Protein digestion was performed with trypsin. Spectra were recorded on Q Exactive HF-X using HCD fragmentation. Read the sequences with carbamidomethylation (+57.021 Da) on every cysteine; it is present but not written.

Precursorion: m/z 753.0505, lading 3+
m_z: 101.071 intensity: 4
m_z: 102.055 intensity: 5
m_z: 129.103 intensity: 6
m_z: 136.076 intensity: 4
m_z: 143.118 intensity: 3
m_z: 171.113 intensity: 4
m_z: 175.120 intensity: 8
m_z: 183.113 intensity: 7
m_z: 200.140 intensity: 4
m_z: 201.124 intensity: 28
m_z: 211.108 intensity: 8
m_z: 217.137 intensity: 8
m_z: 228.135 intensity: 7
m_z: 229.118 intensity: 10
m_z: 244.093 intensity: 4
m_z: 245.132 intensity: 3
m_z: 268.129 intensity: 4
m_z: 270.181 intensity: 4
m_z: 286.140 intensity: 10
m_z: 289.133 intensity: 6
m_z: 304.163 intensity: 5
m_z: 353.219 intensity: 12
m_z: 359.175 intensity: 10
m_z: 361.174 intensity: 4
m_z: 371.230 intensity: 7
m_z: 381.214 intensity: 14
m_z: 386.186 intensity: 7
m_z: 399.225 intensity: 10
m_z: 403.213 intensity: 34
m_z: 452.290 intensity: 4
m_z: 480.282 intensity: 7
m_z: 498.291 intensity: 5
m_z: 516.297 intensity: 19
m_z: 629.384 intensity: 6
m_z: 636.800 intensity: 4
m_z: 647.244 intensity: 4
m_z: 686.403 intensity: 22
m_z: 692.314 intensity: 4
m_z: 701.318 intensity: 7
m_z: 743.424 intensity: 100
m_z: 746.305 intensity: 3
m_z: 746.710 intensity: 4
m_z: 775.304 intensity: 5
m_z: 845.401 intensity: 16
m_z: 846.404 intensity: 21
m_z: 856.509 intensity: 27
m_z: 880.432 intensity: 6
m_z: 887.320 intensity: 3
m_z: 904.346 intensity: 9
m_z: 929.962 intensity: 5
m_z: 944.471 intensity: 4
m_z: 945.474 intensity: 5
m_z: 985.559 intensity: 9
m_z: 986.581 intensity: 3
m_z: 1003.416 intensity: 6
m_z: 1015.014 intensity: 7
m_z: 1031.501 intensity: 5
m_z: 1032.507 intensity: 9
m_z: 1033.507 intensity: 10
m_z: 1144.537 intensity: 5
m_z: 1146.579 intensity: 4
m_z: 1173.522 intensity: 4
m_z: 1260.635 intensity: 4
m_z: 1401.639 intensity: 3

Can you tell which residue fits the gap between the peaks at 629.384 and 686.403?
The distance between the peaks is 57.019, which fits the residue mass of glycine (G), 57.021.

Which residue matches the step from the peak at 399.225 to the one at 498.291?
Here the gap is 99.066, a match for valine (V) with its residue mass of 99.068.

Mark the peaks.
743.42 is y7; 403.21 is y3; 201.12 is a2; 856.51 is y8; 686.40 is y6; 516.30 is y4; 381.21 is b4-H2O; 1033.51 is b19-NH3 2+; 286.14 is b3; 399.23 is b4; 229.12 is b2; 985.56 is y9; 211.11 is b2-H2O; 175.12 is y1; 371.23 is a4; 228.14 is int(IGG); 1015.01 is y18 2+; 386.19 is y3-NH3; 480.28 is b5-H2O; 701.32 is b12 2+; 880.43 is y15 2+; 629.38 is y5; 289.13 is y2-NH3; 102.06 is a1; 1144.54 is b10; 498.29 is b5; 929.96 is y16 2+; 692.31 is b12-H2O 2+; 268.13 is b3-H2O; 101.07 is imm. Q; 636.80 is b11 2+; 270.18 is int(VGL); 244.09 is int(NE); 171.11 is int(GL); 143.12 is int(GL-CO); 1401.64 is b12

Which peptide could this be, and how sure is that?
EVGLVCKNEDQEIGGIIPMR, confident, 99%
Further peaks fit a co-eluting peptide: MINLSVPDTIDER/2 at m/z 751.88, with 245.13 is b2; 304.16 is y2; 359.18 is b3; 845.40 is y7; 944.47 is y8; 1031.50 is y9